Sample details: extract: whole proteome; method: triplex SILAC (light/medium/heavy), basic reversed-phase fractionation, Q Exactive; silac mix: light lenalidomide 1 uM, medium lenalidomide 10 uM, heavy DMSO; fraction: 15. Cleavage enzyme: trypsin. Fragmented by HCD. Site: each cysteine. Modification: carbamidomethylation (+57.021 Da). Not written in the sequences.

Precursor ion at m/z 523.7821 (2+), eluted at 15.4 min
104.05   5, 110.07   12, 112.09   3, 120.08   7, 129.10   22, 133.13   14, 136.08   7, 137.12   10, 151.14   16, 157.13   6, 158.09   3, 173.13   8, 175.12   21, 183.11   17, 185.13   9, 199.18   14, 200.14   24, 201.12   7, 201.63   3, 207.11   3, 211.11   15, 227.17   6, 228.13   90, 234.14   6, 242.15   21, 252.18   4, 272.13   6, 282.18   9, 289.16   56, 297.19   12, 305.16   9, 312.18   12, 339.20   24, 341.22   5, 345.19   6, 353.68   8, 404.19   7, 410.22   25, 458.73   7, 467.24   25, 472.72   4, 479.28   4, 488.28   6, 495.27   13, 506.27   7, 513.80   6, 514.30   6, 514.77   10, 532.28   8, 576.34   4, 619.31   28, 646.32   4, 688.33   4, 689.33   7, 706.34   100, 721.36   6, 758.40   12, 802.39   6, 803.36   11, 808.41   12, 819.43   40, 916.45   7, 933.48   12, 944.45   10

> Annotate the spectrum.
[(112.09, "imm(R-NH3)"), (158.09, "y1-NH3"), (173.13, "int. IS-CO"), (175.12, "y1"), (183.11, "int. IS-H2O"), (200.14, "a2"), (201.12, "int. IS"), (211.11, "b2-NH3"), (228.13, "b2"), (272.13, "y2-NH3"), (289.16, "y2"), (341.22, "b3"), (353.68, "y6++"), (404.19, "y3"), (410.22, "y7++"), (467.24, "y8++"), (514.77, "precursor-H2O++"), (532.28, "y4"), (619.31, "y5"), (688.33, "y6-H2O"), (706.34, "y6"), (758.40, "b7"), (819.43, "y7"), (916.45, "y8-NH3"), (933.48, "y8")]

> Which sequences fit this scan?
LNISSKDNR (0.99)